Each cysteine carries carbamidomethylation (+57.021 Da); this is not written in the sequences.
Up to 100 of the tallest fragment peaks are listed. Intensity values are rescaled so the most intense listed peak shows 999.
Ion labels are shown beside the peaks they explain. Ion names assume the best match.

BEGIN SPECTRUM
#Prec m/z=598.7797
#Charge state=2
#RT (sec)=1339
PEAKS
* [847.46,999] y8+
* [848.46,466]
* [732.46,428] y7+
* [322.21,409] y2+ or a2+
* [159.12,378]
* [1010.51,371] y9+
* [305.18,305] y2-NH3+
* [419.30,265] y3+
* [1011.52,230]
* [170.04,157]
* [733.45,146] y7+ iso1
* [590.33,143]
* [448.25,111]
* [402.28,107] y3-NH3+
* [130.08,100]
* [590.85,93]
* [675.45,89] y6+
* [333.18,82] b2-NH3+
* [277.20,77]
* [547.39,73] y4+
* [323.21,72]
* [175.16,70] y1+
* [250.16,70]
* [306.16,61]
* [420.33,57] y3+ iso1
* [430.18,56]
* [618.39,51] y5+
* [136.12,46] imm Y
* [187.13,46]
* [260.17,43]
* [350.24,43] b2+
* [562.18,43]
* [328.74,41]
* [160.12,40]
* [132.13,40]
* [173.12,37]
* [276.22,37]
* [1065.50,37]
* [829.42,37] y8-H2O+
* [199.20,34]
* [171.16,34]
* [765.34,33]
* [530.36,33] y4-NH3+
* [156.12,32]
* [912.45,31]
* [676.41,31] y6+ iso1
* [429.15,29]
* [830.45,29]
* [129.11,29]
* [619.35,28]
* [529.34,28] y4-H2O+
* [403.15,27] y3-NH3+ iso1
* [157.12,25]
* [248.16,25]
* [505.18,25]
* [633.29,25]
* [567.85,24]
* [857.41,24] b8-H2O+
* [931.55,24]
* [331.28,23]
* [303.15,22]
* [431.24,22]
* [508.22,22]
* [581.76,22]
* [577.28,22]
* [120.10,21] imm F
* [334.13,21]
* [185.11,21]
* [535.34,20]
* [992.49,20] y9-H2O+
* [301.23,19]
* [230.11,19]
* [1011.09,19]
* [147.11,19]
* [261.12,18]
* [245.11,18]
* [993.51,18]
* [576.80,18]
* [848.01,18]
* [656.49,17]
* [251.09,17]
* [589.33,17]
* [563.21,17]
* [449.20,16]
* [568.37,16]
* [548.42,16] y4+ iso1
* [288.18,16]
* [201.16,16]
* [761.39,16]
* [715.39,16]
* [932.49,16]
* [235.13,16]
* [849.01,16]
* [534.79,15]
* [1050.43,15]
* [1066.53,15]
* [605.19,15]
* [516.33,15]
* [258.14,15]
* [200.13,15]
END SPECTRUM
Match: WYDGGAQPFR
Estimated probability: 99%
Other candidates: n/a
Modified residues: none
Theoretical neutral mass: 1195.5411 Da
Mass error: +3.2 ppm
Share of listed intensity explained: 52%
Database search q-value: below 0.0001
Source protein: A-type ATP synthase subunit I (Nmar_1693, A9A2R2)
Location: 674-683
Measured neutral mass: 1195.545 Da

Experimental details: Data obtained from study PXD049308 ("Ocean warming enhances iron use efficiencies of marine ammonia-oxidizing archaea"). Sample source (organism): Nitrosopumilus maritimus SCM1. Sample details: strain: SCM1; material: whole cells; medium: trace metal clean medium with 1 mM ammonia. The proteins had been digested by trypsin. Which instrument? Orbitrap Fusion. The fragment scans are low resolution (about ±0.5 m/z).